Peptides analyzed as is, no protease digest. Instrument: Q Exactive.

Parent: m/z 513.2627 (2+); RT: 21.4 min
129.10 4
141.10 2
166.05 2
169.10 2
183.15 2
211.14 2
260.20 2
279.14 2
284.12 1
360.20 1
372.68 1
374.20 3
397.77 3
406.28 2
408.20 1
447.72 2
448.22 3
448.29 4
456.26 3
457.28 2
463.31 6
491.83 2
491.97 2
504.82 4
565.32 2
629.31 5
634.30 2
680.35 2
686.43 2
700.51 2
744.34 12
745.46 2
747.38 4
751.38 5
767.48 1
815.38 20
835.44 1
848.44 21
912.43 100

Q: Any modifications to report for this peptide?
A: Yes, it has oxidation on M9.

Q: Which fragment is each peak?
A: 141.10 is internal-PA-CO | 166.05 is y1 | 169.10 is internal-PA | 183.15 is a2 | 211.14 is b2 | 279.14 is y2 | 284.12 is internal-PAD | 372.68 is y6 2+ | 374.20 is b7 2+ | 408.20 is y7 2+ | 447.72 is y8-H2O 2+ | 448.22 is y8-NH3 2+ | 565.32 is y5-CH4SO | 629.31 is y5 | 634.30 is internal-PADGRH | 680.35 is y6-CH4SO | 744.34 is y6 | 747.38 is b7 | 751.38 is y7-CH4SO | 815.38 is y7 | 848.44 is y8-CH4SO | 912.43 is y8

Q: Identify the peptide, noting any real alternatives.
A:
* IPADGRHLM[Oxidation]: 99%

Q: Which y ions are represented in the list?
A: y1, y2, y5, y6, y7 and y8.